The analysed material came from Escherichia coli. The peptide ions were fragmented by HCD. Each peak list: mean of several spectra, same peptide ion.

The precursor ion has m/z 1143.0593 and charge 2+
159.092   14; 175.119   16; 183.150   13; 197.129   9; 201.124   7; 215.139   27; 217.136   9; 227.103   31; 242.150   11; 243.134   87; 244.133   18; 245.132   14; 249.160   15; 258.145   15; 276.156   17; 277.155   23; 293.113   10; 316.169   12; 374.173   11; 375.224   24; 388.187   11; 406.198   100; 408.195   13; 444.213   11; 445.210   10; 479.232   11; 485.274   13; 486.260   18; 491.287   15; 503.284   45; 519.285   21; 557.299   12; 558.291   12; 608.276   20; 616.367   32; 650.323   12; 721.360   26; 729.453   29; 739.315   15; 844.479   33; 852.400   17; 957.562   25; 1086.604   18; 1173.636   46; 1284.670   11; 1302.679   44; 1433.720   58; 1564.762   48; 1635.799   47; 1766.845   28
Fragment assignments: b3 406.198 | b2 243.134 | y12 1433.720 | y13 1564.762 | y14 1635.799 | y10 1173.636 | y4 503.284 | y11 1302.679 | y7 844.479 | y5 616.367 | y6 729.453 | y15 1766.845 | a2 215.139 | b6 721.360 | y8 957.562 | y3 375.224 | int YL 277.155 | b4 519.285 | b2 isotope 244.133 | y9 1086.604 | y4-NH3 486.260 | b7 852.400 | y2 276.156 | int YL-CO 249.160 | a4 491.287 | y2-H2O 258.145 | int LM 245.132 | int YLM 408.195 | y4-H2O 485.274 | int LMA 316.169 | b5 650.323 | int YLMA 479.232 | int LQ 242.150 | b3-H2O 388.187 | y11-H2O 1284.670 | int EY 293.113 | int LM-CO 217.136
Leading candidate: LEYLMAMMESEIDLLQVEK
Confidence: 99%
Calculated mass: 2284.1041 Da
Matched intensity: 85%
Bond coverage: 16 of 18
Source protein: Lon protease (lon, P0A9M0)
Residues: 193-211